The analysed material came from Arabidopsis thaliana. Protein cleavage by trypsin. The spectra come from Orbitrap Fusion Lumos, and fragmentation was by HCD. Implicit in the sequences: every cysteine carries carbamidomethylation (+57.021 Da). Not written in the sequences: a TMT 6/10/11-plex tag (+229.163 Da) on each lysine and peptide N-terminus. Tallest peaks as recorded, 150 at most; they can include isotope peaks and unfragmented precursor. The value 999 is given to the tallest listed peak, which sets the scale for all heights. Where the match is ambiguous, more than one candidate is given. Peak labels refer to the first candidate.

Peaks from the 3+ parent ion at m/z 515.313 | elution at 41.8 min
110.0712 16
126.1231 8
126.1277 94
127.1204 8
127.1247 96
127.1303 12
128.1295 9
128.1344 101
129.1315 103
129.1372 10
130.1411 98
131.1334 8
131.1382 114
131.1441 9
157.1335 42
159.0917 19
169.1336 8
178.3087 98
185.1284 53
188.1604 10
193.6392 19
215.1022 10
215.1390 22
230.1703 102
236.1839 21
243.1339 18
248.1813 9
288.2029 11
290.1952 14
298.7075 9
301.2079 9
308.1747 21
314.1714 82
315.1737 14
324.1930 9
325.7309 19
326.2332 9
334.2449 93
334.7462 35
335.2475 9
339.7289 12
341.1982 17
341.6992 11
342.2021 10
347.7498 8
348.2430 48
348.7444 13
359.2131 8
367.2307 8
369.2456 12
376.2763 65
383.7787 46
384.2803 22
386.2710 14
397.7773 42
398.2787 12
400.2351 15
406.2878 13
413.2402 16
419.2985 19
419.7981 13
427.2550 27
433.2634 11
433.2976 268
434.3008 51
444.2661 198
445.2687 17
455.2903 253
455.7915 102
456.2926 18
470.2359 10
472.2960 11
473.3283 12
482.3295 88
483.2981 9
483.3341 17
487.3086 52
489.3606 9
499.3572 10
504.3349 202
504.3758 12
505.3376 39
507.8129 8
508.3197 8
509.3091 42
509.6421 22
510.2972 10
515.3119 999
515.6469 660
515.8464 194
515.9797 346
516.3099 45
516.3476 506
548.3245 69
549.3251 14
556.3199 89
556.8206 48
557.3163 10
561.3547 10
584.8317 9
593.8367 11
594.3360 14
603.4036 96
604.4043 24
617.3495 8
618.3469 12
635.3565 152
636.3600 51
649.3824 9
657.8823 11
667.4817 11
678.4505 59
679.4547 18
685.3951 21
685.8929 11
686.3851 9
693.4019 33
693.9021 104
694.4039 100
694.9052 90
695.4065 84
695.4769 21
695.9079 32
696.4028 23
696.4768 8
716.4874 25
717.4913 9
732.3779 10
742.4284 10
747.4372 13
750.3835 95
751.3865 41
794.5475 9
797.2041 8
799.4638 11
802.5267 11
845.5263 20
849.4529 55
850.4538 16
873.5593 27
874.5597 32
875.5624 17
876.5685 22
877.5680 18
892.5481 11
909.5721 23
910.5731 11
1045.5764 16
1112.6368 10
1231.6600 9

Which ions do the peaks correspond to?
376.2763 is y1 | 433.2976 is y2 | 548.3245 is y3 | 635.3565 is y4 | 750.3835 is y5 | 849.4529 is y6 | 1045.5764 is y8 | 386.2710 is b1 | 193.6392 is b1^2 | 499.3572 is b2 | 298.7075 is b3^2 | 695.4769 is b4 | 348.2430 is b4^2 | 794.5475 is b5 | 397.7773 is b5^2 | 909.5721 is b6 | 455.2903 is b6^2 | 556.3199 is b8^2 | 584.8317 is b9^2 | 617.3495 is y4-H2O | 732.3779 is y5-H2O | 482.3295 is b2-NH3 | 290.1952 is b3-NH3^2 | 678.4505 is b4-NH3 | 339.7289 is b4-NH3^2 | 892.5481 is b6-NH3 | 667.4817 is a4 | 509.3091 is p-H2O^3 | 515.3119 is p^3 | 215.1022 is VD internal | 314.1714 is VVD internal | 230.1703 is intact tag | 126.1231 is tag reporter | 126.1277 is tag reporter | 127.1204 is tag reporter | 127.1247 is tag reporter | 127.1303 is tag reporter | 128.1295 is tag reporter | 128.1344 is tag reporter | 129.1315 is tag reporter | 129.1372 is tag reporter | 130.1411 is tag reporter | 131.1334 is tag reporter | 131.1382 is tag reporter | 131.1441 is tag reporter | 315.1737 is VVD internal+i | 348.7444 is b4^2+i | 398.2787 is b5^2+i | 434.3008 is y2+i | 455.7915 is b6^2+i | 456.2926 is b6^2+2i | 483.3341 is b2-NH3+i | 509.6421 is p-H2O^3+i | 515.6469 is p^3+i | 515.9797 is p^3+2i | 516.3099 is p^3+3i | 549.3251 is y3+i | 556.8206 is b8^2+i | 636.3600 is y4+i | 679.4547 is b4-NH3+i | 696.4768 is b4+i | 751.3865 is y5+i | 850.4538 is y6+i | 910.5731 is b6+i

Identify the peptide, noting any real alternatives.
RLPVVDSDGK (near certain)

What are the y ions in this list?
y1, y2, y3, y4, y5, y6 and y8.

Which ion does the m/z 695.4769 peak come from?
m/z 695.4769 is labelled b4, which refers to the first 4 residues (RLPV), charge 1+.

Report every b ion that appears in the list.
b1, b2, b3, b4, b5, b6, b8 and b9.

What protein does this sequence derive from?
CBS domain-containing protein CBSX1, chloroplastic (CBSX1, O23193), residues 202 to 211; number of other genes with the same peptide: 3.